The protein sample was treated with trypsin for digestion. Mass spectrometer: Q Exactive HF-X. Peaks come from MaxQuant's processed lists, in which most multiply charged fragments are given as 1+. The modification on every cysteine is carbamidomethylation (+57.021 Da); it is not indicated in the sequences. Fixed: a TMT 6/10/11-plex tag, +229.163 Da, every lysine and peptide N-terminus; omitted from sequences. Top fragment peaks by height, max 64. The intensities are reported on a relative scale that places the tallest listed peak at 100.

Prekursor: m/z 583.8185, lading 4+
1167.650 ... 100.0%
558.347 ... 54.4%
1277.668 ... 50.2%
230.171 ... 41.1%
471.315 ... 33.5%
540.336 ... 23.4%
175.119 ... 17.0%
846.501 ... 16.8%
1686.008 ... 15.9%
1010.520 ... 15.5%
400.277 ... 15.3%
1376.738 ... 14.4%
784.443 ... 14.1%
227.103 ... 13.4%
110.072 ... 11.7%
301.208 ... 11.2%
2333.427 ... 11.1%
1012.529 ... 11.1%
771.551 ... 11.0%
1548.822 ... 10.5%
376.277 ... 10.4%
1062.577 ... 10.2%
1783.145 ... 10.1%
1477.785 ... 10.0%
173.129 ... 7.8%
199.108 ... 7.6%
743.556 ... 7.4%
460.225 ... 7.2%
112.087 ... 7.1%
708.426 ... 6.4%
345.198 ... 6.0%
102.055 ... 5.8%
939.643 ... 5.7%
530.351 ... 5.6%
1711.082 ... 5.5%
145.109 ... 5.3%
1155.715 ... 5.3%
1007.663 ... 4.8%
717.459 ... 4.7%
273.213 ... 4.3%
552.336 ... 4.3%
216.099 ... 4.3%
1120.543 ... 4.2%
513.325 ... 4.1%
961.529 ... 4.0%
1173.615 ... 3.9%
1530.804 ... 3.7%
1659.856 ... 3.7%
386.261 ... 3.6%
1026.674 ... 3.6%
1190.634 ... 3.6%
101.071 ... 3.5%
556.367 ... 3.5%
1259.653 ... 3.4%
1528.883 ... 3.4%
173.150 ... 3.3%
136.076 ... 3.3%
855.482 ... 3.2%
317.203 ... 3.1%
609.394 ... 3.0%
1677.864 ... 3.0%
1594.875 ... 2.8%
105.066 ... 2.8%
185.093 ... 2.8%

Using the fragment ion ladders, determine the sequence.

Precursor at m/z 583.8185 and 4+, hence neutral mass 2331.245 Da.

y series (read from the C-terminus; start 19.018, water plus a proton):
y1 175.119: +156.101 = R
y ion 717.459: +542.340 = a gap of unknown composition
y ion 846.501: +129.042 = E
y ion 961.529: +115.028 = D
y ion 1062.577: +101.048 = T
y ion 1190.634: +128.057 = Q
y ion 1277.668: +87.034 = S
y ion 1376.738: +99.070 = V
y ion 1477.785: +101.047 = T
y ion 1548.822: +71.037 = A
y ion 1677.864: +129.042 = E
Last y ion to whole peptide (MH+): 654.39 = a gap of unknown composition

b ladder as read from the N-terminus, with a proton (1.007) as the base:
b1 301.208: +300.201 = A with the terminal +229.16
b2 400.277: +99.069 = V
b3 471.315: +71.038 = A
b4 558.347: +87.032 = S
b6 784.443: +226.096 = a mass that would fit E + P
b7 855.482: +71.039 = A

Between the cleavages of b 558.347 and y 1677.864, by the precursor mass: 97.05 = P

Together the steps give AVASPEATVSQTDE{542.340}R, with each open stretch written as its mass.

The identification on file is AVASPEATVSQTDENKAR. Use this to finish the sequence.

The gap of 542.340 is NK(tmt)A, calculated 542.338.
Its calculated mass is 2331.244 Da, and the precursor gives 2331.245.

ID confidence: 99%
Identified fragments:
  558.347 b4
  1277.668 y9
  230.171 cleaved tag
  471.315 b3
  540.336 b4-18
  175.119 y1
  846.501 y5
  400.277 b2
  1376.738 y10
  784.443 b6
  227.103 int(PE)
  301.208 b1
  1548.822 y12
  1062.577 y7
  1477.785 y11
  199.108 int(PE-28)
  112.087 imm(R-17)
  102.055 imm(E)
  530.351 a4
  717.459 y4
  273.213 a1
  216.099 int(SQ)
  961.529 y6
  1173.615 y8-17
  1530.804 y12-18
  1659.856 y13-18
  1190.634 y8
  101.071 imm(Q)
  1259.653 y9-18
  855.482 b7
  1677.864 y13
  185.093 int(SP)